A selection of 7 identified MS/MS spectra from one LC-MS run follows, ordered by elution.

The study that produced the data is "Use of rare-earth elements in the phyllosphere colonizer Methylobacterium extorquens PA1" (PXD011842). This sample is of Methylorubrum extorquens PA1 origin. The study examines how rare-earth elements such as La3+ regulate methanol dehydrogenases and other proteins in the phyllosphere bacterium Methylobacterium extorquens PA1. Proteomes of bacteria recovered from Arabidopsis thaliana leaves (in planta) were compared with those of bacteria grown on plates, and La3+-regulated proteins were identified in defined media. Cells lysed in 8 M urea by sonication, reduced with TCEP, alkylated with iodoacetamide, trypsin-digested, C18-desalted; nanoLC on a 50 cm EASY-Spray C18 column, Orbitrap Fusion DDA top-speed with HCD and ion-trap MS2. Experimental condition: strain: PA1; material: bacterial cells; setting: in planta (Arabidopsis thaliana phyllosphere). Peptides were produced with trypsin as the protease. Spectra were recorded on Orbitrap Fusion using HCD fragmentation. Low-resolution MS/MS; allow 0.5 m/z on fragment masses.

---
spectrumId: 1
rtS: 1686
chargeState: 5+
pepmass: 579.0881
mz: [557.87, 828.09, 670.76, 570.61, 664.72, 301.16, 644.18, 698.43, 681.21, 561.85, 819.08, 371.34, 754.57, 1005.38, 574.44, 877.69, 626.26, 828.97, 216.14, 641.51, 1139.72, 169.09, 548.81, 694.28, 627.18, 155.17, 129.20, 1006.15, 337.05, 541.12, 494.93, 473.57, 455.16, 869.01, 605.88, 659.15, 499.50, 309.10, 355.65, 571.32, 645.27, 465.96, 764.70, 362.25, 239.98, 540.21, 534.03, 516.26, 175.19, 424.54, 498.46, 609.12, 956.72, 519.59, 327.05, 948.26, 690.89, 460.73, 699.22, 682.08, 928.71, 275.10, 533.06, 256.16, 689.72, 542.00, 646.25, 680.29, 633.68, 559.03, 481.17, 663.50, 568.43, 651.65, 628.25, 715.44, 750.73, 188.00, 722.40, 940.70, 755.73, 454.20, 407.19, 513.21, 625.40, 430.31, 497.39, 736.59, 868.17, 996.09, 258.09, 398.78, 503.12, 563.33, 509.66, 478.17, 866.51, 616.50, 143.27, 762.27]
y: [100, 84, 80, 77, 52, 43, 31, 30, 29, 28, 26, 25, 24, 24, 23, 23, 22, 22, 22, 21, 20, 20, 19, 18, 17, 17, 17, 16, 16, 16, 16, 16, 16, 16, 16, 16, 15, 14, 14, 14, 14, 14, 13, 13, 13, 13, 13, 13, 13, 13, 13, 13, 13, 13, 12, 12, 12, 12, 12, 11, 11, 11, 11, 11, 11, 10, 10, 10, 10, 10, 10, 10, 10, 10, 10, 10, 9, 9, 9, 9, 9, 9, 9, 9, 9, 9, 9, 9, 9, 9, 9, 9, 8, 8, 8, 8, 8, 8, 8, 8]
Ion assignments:
  275.10 y2 +KK
  574.44 y5 +LGE
  1139.72 y10
  570.61 y10++
  828.09 y16++
  877.69 y17++ +V
  956.72 y19++ +GT
  1005.38 y20++ +P
  670.76 y20+++
  216.14 b2 +NT
  516.26 b6
  644.18 b7 +Q
  626.26 b7-H2O
  866.51 b10-NH3
  616.50 a7
  645.27 b7 isotope
Candidate: NTAGGDQPAAPGTVGAMNAAGHDQKLGEKK (firm)
Order not fixed by the main ion series: N1-T2, A3-D6, P8-A10, G12-T13, G15-A20, G21-K25, L26-E28

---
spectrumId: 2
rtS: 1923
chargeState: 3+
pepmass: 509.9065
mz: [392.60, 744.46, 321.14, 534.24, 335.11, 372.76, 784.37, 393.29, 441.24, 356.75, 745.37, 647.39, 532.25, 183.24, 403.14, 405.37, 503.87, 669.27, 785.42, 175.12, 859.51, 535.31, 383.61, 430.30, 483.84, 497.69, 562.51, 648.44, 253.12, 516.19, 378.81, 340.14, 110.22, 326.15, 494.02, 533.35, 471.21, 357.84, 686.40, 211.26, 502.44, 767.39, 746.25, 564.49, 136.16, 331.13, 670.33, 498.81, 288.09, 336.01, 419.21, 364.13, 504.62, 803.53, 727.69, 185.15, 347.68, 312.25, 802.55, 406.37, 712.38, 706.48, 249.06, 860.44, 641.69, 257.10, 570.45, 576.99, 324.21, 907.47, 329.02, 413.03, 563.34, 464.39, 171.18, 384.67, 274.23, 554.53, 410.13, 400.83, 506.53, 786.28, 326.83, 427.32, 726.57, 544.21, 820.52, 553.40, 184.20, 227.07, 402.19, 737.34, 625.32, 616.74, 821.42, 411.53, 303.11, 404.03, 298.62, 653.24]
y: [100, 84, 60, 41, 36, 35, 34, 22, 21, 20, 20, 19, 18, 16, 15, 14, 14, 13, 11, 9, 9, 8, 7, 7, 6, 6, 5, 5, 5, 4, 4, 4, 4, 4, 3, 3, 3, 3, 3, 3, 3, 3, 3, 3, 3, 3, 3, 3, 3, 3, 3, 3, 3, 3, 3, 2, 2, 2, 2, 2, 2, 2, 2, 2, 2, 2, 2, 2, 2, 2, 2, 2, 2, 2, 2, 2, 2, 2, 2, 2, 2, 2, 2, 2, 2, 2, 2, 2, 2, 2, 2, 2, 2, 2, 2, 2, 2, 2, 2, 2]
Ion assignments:
  175.12 y1 +R
  405.37 y3 +MV
  534.24 y4 +E
  647.39 y5 +I
  744.46 y6 +P
  372.76 y6++
  859.51 y7 +D
  430.30 y7++
  288.09 b2 +MR
  403.14 b3 +D
  532.25 b4 +E
  669.27 b5 +H
  335.11 b5++
  784.37 b6 +D
  392.60 b6++
  441.24 b7++ +P
  503.87 p-H2O+++
  110.22 H immonium
  404.03 b3 isotope
  406.37 y3 isotope
  533.35 b4 isotope
  535.31 y4 isotope
  648.44 y5 isotope
  670.33 b5 isotope
  745.37 y6 isotope
  785.42 b6 isotope
  860.44 y7 isotope
Candidate: MRDEHDPIEMVR (firm)
Order not fixed by the main ion series: M1-R2, M10-V11

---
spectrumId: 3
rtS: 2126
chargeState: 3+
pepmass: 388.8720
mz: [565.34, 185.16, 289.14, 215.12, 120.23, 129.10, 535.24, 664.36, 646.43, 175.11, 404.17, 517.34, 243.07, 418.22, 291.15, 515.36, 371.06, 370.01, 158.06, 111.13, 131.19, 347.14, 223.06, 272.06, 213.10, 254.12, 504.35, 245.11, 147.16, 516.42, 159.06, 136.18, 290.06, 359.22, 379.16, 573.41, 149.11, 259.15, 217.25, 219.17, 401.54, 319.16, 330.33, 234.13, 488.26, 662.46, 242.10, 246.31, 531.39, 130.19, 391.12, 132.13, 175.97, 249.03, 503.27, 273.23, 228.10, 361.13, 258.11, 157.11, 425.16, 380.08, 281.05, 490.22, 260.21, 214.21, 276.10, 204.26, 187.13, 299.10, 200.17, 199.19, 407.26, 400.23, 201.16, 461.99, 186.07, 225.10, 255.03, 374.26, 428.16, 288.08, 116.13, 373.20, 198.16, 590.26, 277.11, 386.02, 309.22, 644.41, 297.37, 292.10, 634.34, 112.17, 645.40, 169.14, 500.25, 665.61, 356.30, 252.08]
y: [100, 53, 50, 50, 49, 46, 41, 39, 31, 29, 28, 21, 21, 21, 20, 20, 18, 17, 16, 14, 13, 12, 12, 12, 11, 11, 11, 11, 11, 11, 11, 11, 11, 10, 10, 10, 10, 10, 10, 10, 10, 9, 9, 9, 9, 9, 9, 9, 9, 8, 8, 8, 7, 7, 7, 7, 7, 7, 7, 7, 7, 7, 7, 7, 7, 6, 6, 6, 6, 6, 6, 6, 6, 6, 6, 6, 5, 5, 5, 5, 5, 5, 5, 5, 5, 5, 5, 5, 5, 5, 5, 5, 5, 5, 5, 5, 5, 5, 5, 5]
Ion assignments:
  175.11 y1 +R
  289.14 y2 +N
  404.17 y3 +D
  503.27 y4 +V
  400.23 b4
  515.36 b5 +D
  662.46 b6 +F
  259.15 a3
  158.06 a2 or y1-NH3
  120.23 F immonium
Candidate: KGTLDFVDNR (firm)
Order not fixed by the main ion series: K1-L4

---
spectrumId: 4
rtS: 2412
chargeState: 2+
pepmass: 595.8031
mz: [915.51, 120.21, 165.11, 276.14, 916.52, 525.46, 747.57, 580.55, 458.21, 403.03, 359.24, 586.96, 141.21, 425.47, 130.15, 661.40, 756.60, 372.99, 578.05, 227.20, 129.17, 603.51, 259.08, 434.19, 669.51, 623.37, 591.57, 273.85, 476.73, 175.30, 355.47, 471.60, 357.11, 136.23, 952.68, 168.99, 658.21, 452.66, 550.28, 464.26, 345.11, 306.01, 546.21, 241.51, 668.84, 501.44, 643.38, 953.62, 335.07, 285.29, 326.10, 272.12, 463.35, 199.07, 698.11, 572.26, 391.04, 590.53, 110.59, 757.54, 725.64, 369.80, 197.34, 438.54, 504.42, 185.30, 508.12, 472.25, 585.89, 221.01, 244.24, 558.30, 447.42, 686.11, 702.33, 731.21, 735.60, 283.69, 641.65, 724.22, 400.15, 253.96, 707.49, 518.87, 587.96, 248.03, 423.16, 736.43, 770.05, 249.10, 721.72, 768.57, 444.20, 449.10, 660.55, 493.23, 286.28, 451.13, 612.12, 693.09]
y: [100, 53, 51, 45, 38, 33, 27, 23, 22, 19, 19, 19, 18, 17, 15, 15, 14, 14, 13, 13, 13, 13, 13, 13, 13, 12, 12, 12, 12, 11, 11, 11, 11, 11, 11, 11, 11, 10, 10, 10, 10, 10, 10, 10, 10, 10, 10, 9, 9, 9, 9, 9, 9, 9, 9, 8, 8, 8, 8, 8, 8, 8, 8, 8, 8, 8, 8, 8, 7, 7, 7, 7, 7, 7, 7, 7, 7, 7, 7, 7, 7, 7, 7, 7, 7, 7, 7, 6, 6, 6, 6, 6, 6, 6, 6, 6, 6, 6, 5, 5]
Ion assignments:
  175.30 y1 +R
  272.12 y2 +P
  472.25 y4 +VT
  603.51 y5 +M
  747.57 y7 +SG
  915.51 y9 +PA
  458.21 y9++
  276.14 b2 +FQ
  444.20 b4 +PA
  643.38 y6-NH3
  259.08 b2-NH3
  702.33 b7-NH3
  248.03 a2
  345.11 a3
  372.99 y3 or b3
  586.96 p-H2O++
  916.52 y9 isotope
Candidate: FQPASGMVTPR (firm)
Order not fixed by the main ion series: F1-Q2, P3-A4, S5-G6, V8-T9

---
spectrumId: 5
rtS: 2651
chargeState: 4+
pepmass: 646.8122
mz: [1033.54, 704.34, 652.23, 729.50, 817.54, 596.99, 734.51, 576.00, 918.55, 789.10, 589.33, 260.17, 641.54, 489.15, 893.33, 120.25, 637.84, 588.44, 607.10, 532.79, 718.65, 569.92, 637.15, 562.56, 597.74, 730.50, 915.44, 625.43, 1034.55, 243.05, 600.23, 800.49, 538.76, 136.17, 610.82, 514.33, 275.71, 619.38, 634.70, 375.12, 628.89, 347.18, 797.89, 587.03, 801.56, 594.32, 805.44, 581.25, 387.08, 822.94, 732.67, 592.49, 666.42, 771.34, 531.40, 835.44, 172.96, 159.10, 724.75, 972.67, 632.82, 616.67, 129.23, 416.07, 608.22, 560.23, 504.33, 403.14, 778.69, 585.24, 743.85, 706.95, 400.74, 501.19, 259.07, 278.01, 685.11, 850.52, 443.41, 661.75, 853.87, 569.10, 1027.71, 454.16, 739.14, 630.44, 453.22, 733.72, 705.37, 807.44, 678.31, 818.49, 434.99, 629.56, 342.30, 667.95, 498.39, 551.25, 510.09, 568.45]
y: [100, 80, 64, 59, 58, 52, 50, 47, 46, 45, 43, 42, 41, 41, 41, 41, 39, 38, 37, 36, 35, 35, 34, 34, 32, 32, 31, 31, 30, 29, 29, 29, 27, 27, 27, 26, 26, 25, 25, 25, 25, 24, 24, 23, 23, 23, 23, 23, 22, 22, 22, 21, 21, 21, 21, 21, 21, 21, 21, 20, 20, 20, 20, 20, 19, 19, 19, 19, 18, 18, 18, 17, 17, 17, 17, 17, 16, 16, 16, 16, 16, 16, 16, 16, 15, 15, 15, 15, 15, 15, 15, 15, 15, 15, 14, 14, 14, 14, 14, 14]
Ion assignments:
  1027.71 y9
  652.23 y11++ +M[+15.9949]Q
  835.44 y14++ +GFY
  893.33 y15++ +D
  159.10 b2 +GT
  501.19 b5 +REG
  729.50 b7 +DL
  800.49 b8 +A
  400.74 b8++
  915.44 b9 +D
  560.23 b11++ +GF
  120.25 F immonium
  136.17 Y immonium
Candidate: GTREGDLADGFYM[+15.9949]QPTVFKGHNK (firm)
Order not fixed by the main ion series: G1-T2, R3-G5, D6-L7, G10-F11, M13-Q14, P15-K23

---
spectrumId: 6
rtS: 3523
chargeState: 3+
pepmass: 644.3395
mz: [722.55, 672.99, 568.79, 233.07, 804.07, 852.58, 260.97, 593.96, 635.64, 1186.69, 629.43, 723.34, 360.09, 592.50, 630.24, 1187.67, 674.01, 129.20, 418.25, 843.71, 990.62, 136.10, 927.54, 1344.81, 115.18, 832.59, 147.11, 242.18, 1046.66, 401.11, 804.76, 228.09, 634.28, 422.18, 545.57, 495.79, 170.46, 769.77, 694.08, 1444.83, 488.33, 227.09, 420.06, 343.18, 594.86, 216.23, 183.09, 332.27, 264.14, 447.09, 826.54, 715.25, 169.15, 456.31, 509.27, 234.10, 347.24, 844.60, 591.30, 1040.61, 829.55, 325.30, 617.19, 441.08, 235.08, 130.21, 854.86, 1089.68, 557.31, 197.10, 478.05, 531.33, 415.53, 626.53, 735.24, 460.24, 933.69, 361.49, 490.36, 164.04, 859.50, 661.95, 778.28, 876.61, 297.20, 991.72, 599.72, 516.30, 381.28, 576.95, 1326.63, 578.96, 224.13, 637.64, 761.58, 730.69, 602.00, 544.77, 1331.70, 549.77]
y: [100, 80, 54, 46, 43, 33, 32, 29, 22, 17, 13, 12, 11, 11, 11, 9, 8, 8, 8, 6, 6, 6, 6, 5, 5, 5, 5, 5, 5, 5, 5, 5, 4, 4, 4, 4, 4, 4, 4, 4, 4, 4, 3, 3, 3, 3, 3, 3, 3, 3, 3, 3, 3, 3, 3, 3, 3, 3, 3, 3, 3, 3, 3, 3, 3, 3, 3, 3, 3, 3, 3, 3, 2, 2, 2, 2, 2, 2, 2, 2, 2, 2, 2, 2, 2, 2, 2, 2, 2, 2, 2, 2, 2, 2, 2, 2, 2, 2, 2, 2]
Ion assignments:
  147.11 y1 +K
  347.24 y3 +AE
  418.25 y4 +A
  990.62 y9
  495.79 y9++
  1089.68 y10 +V
  1186.69 y11 +P
  593.96 y11++
  629.43 y12++ +A
  1344.81 y13 +S
  672.99 y13++
  722.55 y14++ +V
  804.07 y15++ +Y
  852.58 y16++ +P
  568.79 y16+++
  228.09 b3 +AGV
  325.30 b4 +P
  488.33 b5 +Y
  129.20 b2 or y1-H2O
  136.10 Y immonium
  991.72 y9 isotope
  1187.67 y11 isotope
Candidate: AGVPYVSAPVFGRPDAAEK (firm)
Order not fixed by the main ion series: A1-V3, F11-D15, A17-E18

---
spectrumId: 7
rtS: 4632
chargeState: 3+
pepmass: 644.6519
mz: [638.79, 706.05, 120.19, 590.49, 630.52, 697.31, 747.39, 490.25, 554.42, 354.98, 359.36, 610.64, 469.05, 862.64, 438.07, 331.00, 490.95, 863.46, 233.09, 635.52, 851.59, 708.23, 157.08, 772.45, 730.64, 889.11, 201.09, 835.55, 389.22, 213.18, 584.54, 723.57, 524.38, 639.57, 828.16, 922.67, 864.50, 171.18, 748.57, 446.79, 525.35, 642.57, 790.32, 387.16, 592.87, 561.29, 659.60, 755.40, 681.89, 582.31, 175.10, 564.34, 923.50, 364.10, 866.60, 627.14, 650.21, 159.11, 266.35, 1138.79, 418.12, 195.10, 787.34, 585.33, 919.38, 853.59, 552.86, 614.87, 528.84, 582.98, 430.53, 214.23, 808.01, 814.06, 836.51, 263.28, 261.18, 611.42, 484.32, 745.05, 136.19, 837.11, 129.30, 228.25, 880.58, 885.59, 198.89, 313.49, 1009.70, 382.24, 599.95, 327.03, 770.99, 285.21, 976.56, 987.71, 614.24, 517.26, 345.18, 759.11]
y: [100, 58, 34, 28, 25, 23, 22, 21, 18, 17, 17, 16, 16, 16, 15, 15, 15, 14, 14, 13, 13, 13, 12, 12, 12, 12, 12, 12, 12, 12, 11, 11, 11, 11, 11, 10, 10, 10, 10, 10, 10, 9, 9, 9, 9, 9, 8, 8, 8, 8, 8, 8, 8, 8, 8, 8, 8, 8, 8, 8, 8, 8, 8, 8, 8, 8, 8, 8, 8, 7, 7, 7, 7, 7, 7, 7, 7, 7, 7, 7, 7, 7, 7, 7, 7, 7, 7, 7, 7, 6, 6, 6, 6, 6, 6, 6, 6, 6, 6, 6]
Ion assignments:
  175.10 y1 +R
  387.16 y3 +LV
  524.38 y4 +H
  866.60 y7 +NLD
  564.34 y9++ +NF
  599.95 y10++ +A
  706.05 y12++ +PD
  808.01 y14++ +GF
  261.18 b2 +YP
  919.38 b9
  157.08 y1-H2O
  787.34 b8-H2O
  233.09 a2
  638.79 p-H2O+++
  120.19 F immonium
Candidate: YPGGFPDANFNLDHLVR (firm)
Order not fixed by the main ion series: Y1-P2, G4-F5, P6-D7, N11-D13, L15-V16